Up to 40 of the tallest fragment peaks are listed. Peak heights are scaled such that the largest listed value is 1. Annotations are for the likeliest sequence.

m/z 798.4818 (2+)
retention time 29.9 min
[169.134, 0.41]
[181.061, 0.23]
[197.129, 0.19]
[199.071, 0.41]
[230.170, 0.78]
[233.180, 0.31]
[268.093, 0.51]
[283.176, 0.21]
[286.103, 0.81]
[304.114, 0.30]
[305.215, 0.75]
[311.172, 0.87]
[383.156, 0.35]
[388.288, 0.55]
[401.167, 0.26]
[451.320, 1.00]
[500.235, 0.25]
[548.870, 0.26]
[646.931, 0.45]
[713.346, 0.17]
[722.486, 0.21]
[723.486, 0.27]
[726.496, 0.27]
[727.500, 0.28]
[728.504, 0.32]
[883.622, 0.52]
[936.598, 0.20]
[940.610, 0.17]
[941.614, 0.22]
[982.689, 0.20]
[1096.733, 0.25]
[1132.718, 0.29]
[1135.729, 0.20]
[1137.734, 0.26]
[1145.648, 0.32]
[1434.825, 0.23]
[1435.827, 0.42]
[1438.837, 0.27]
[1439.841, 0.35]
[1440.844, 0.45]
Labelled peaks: b2-18 (199.071) | b3-18 (286.103) | b3 (304.114) | whole tag (305.215) | int(PVN) (311.172) | b4-18 (383.156) | b4 (401.167) | y1 (451.320) | b5 (500.235) | y4(2+) (548.870) | y6(2+) (646.931) | b7 (713.346) | y2 (883.622) | y3 (982.689) | y4 (1096.733) | b8 (1145.648)
Proposed peptide: (ac)-SSSPVNVK(tmtpro)K(tmtpro) (prob. 0.99)
Modified residues: acetylation on the N-terminus, a TMTpro tag on K8 and a TMTpro tag on K9
Elemental formula: C58[13C]14H124N14[15N]4O21
Theoretical neutral mass: 1594.9540 Da
Precursor mass error: -3.1 ppm
Intensity explained: 49%
Bonds covered: 6 of 8
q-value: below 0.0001
Source protein: Heterogeneous nuclear ribonucleoprotein U (HNRNPU, Q00839)
Protein positions: 2-10

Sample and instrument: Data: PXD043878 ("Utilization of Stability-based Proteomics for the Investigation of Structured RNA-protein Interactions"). Biological source: Homo sapiens. Recorded for this sample: strain: LNCaP; material: nuclear lysate. Enzyme: trypsin. Spectra were recorded on Orbitrap Exploris 480 using HCD fragmentation.